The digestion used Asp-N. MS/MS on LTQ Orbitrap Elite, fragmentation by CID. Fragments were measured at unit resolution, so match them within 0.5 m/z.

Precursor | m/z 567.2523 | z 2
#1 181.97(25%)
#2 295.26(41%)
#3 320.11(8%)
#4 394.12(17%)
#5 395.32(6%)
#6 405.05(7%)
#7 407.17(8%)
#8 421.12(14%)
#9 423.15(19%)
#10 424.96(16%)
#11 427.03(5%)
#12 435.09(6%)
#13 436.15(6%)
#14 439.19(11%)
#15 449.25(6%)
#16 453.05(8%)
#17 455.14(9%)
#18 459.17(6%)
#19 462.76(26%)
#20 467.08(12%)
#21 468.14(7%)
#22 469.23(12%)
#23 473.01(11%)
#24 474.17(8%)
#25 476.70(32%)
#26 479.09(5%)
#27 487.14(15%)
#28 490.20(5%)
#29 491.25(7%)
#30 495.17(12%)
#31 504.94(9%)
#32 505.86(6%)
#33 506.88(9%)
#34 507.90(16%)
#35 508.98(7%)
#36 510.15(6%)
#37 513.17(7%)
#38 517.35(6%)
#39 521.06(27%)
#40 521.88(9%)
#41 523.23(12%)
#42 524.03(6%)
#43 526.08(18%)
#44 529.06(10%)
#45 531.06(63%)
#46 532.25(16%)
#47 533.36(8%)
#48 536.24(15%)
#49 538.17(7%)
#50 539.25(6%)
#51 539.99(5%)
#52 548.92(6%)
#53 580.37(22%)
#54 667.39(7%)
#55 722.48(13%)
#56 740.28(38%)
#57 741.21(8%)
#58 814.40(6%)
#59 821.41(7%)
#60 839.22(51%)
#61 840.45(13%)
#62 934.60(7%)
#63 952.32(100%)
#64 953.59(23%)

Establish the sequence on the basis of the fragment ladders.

A precursor at m/z 567.2523 with charge 2+ means a neutral mass of 1132.490 Da.

y ions in order from the C-terminus, measured from water plus a proton (19.018):
y1 181.97: +162.95 = Y
y2 295.26: +113.29 = L/I
y3 394.12: +98.86 = V
y4 580.37: +186.25 = W
y5 667.39: +87.02 = S
y6 814.40: +147.01 = F
Remaining mass between the last y ion and MH+: 319.10 = maybe R + Y; order not shown

Here is the b series, read from the N-terminus and starting from a proton (1.007):
b ion 320.11: +319.10 = maybe R + Y; order not shown
b ion 467.08: +146.97 = F
b ion 740.28: +273.20 = maybe C(+57.02) + L/I, or S + W; order not shown
b ion 839.22: +98.94 = V
b ion 952.32: +113.10 = L/I
Interval from the last b ion to the full peptide (MH+ less H2O): 163.17 = Y

What the steps support is <319.10>FSWVLY; they leave the rest open. Read L as L or I.

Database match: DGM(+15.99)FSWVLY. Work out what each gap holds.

The gap of 319.10 is DGM(+15.99), calculated 319.084.
Whole peptide: calculated 1132.490 Da, measured 1132.490.

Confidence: 0.99
Peak annotations:
181.97,y1+
295.26,y2+
320.11,b3+
394.12,y3+
467.08,b4+
526.08,a5+
580.37,y4+
667.39,y5+
740.28,b6+
741.21,b6+ M+1
814.40,y6+
839.22,b7+
952.32,b8+